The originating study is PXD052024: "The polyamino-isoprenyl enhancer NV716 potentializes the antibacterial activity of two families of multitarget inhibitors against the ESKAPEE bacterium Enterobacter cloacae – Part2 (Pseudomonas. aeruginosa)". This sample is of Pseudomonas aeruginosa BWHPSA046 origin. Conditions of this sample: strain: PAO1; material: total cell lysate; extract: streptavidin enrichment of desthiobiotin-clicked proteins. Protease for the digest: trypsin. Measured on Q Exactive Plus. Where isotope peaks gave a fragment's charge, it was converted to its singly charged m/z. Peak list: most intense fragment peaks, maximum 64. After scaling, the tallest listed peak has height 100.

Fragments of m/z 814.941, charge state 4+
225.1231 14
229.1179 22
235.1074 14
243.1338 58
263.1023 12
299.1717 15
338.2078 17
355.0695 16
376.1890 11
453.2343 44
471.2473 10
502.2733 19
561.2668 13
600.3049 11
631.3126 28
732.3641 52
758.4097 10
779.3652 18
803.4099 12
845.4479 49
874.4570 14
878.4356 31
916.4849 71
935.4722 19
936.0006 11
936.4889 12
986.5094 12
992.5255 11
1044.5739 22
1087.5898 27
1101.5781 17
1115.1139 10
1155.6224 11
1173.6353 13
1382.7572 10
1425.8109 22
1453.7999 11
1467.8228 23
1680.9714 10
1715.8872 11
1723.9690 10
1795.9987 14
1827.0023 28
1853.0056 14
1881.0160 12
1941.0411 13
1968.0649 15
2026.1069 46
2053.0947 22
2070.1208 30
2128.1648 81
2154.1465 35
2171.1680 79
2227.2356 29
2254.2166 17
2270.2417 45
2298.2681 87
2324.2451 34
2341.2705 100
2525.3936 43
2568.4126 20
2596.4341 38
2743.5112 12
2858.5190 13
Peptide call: ELIDFAGGIAVTSLGHAHPALVK(+43.01)ALTEQAQR - toss-up
Observed mass: 3255.735 Da
Peaks accounted for:
225.1231 14 b2-H2O
229.1179 22 int ID
235.1074 14 int DF-CO
243.1338 58 b2
263.1023 12 int DF
299.1717 15 int AGGI
338.2078 17 b3-H2O
355.0695 16 ?
376.1890 11 int IDF
453.2343 44 b4-H2O
471.2473 10 b4
502.2733 19 y4
561.2668 13 ?
600.3049 11 b5-H2O
631.3126 28 y5
732.3641 52 y6
758.4097 10 ?
779.3652 18 ?
803.4099 12 ?
845.4479 49 y7
874.4570 14 ?
878.4356 31 ?
916.4849 71 b9
935.4722 19 ?
936.0006 11 ?
936.4889 12 ?
986.5094 12 ?
992.5255 11 ?
1044.5739 22 ?
1087.5898 27 y9
1101.5781 17 ?
1115.1139 10 ?
1155.6224 11 ?
1173.6353 13 ?
1382.7572 10 ?
1425.8109 22 ?
1453.7999 11 ?
1467.8228 23 y13
1680.9714 10 ?
1715.8872 11 ?
1723.9690 10 ?
1795.9987 14 ?
1827.0023 28 ?
1853.0056 14 ?
1881.0160 12 ?
1941.0411 13 ?
1968.0649 15 ?
2026.1069 46 ?
2053.0947 22 b21-H2O
2070.1208 30 y19
2128.1648 81 ?
2154.1465 35 y20-NH3
2171.1680 79 y20
2227.2356 29 ?
2254.2166 17 ?
2270.2417 45 y21
2298.2681 87 ?
2324.2451 34 b23-NH3
2341.2705 100 b23
2525.3936 43 b25
2568.4126 20 y25
2596.4341 38 ?
2743.5112 12 ?
2858.5190 13 ?